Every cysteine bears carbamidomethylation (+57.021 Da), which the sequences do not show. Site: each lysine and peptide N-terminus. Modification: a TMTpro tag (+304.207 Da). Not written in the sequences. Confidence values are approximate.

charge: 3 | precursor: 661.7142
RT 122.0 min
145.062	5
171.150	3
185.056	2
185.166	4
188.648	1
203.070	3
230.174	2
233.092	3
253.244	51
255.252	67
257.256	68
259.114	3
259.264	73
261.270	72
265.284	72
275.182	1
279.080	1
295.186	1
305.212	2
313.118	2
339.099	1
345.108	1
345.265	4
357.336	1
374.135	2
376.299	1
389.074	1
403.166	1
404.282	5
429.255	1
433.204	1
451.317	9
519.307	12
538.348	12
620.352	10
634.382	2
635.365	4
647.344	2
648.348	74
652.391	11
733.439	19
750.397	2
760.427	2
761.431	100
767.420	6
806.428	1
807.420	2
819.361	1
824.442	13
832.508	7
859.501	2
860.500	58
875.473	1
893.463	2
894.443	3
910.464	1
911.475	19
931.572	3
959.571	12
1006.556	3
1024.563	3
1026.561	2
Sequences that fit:
#1 VDEIVVLSGDNSK (confidence 0.99)
Modifications: only the fixed ones
Formula: C74[13C]14H149N17[15N]4O29
Calculated monoisotopic mass: 1982.1181 Da
Intensity explained: 46%
Cleavages seen: 12 of 12
Ions assigned:
y1+ 451.317
y2+ 538.348
y3+ 652.391
y4+ 767.420
y5+ 824.442
y6+ 911.475
y7+ 1024.563
b1+ 404.282
b2+ 519.307
b3+ 648.348
b4+ 761.431
b5+ 860.500
b6+ 959.571
y3-H2O+ 634.382
y3-NH3+ 635.365
y4-NH3+ 750.397
y5-H2O+ 806.428
y5-NH3+ 807.420
y6-H2O+ 893.463
y6-NH3+ 894.443
y7-H2O+ 1006.556
a3+ 620.352
a4+ 733.439
a5+ 832.508
a6+ 931.572
whole tag 305.212

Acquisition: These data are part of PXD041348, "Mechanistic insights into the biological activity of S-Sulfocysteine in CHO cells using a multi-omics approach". Organism of origin: Cricetulus griseus. Sample details: run type: fraction series; strain: CHO-K1 GS; material: cells; extract: tryptic peptides, high pH reversed-phase fraction; fraction: fraction 2. The peptides come from proteins digested with trypsin. The spectra were recorded on timsTOF Pro.